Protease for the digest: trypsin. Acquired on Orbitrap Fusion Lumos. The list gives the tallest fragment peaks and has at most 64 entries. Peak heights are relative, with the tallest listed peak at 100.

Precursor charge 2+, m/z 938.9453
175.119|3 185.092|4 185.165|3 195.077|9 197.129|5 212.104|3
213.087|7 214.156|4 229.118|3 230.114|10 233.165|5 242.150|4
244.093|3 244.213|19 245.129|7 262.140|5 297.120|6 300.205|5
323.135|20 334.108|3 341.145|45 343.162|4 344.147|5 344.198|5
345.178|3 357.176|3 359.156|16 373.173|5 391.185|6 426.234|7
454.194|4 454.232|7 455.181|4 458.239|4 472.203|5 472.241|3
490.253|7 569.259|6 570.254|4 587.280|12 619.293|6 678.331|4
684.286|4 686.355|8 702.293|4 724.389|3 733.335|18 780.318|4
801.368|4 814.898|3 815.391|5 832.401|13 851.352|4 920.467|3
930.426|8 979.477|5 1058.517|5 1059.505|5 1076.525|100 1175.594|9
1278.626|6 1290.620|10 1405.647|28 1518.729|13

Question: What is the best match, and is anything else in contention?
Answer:
* ETQIDDVPFVNEVEDK [99%]

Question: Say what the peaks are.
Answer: [(1076.525, "y9"), (341.145, "b3-H2O"), (1405.647, "y12"), (733.335, "y6"), (359.156, "b3"), (832.401, "y7"), (1518.729, "y13"), (587.280, "PFVNE internal"), (230.114, "TQ internal"), (1290.620, "y11"), (1175.594, "y10"), (930.426, "precursor-NH3^2+"), (686.355, "PFVNEV internal"), (454.232, "b4-H2O"), (490.253, "y4"), (213.087, "b2-H2O"), (245.129, "PF internal"), (619.293, "y5"), (391.185, "y3"), (569.259, "b5-H2O"), (1059.505, "y9-NH3"), (472.203, "QIDD internal"), (373.173, "y3-H2O"), (344.147, "IDD internal"), (344.198, "VPF internal"), (1058.517, "y9-H2O"), (197.129, "VP internal"), (979.477, "y8"), (262.140, "y2"), (801.368, "b7"), (684.286, "b6-H2O"), (242.150, "QI internal"), (458.239, "PFVN internal"), (214.156, "QI-CO internal"), (702.293, "b6"), (343.162, "VNE internal"), (212.104, "TQ-H2O internal"), (814.898, "y14-H2O^2+"), (472.241, "b4"), (244.093, "NE internal"), (357.176, "QID internal"), (229.118, "ID internal")]

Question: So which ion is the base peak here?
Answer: m/z 1076.525 is labelled y9, which refers to the last 9 residues (PFVNEVEDK), charge 1+.